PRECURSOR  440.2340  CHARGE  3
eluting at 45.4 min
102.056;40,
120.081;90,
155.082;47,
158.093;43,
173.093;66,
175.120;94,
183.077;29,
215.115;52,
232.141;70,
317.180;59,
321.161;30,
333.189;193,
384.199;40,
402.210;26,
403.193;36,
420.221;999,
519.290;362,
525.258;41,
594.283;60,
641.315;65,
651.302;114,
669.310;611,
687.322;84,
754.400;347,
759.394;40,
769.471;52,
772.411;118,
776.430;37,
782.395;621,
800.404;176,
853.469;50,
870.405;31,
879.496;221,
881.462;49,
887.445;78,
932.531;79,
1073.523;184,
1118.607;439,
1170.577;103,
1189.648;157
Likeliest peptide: EAWRSGLVSTGR [99%]
Monoisotopic mass: 1317.6789 Da | Precursor mass error: +0.9 ppm | Explained intensity: 74% | Cleavages seen: 10 of 11 | Neutral mass: 1317.680 Da
Matched peaks:
102.056 a(1)
158.093 y(1)-NH3
173.093 a(2)
175.120 y(1)
183.077 b(2)-H2O
215.115 y(2)-NH3
232.141 y(2)
333.189 y(3)
402.210 y(4)-H2O
403.193 y(4)-NH3
420.221 y(4)
519.290 y(5)
525.258 b(4)-H2O
669.310 b(6)-H2O
687.322 b(6)
759.394 y(8)-NH3
772.411 a(7)
776.430 y(8)
782.395 b(7)-H2O
800.404 b(7)
881.462 b(8)-H2O
932.531 y(9)
1118.607 y(10)
1189.648 y(11)

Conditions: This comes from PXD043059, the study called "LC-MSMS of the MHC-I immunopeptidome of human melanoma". Sample: Homo sapiens. Sample conditions: extract: MHC class I immunoprecipitated peptides. Digestion enzyme: none used. Which instrument? orbitrap.